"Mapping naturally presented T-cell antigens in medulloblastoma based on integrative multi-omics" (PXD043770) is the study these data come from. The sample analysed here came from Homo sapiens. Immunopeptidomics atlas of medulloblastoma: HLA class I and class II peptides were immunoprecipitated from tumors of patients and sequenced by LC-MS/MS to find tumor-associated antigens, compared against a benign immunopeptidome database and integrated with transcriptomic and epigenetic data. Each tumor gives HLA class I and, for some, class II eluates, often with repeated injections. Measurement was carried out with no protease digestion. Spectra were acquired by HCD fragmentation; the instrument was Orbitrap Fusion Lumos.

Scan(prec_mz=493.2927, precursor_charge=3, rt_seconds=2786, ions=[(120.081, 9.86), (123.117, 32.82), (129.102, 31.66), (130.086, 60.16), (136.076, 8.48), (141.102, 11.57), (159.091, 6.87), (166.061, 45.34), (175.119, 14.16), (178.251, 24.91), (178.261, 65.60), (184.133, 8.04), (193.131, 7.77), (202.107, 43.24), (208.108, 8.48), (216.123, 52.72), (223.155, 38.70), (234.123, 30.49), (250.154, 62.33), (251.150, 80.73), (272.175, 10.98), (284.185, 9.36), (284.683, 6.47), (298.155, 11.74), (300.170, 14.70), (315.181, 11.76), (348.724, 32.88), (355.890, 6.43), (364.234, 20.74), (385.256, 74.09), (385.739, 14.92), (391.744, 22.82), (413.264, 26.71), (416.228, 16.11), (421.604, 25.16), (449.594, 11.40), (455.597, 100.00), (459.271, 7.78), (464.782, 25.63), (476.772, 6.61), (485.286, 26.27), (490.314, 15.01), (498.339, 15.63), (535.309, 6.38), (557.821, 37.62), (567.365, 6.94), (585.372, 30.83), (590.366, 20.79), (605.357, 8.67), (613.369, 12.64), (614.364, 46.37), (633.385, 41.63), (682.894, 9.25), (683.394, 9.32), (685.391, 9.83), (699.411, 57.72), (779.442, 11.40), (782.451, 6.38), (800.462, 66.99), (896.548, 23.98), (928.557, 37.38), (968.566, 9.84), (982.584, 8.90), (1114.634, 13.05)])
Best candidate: LHIWKTNSLPLR, 75%; else IHIWKTNSLPLR, 25%
Peak annotations for the leading candidate:
* 175.119 = y1
* 385.256 = y3
* 193.131 = y3++
* 498.339 = y4
* 585.372 = y5
* 699.411 = y6
* 800.462 = y7
* 928.557 = y8
* 464.782 = y8++
* 1114.634 = y9
* 557.821 = y9++
* 614.364 = y10++
* 682.894 = y11++
* 455.597 = y11+++
* 251.150 = b2
* 364.234 = b3
* 567.365 = y5-H2O
* 284.185 = y5-H2O++
* 782.451 = y7-H2O
* 605.357 = y10-H2O++
* 223.155 = a2
* 416.228 = int. WKT
* 159.091 = Imm-W
* 683.394 = y11++ 13C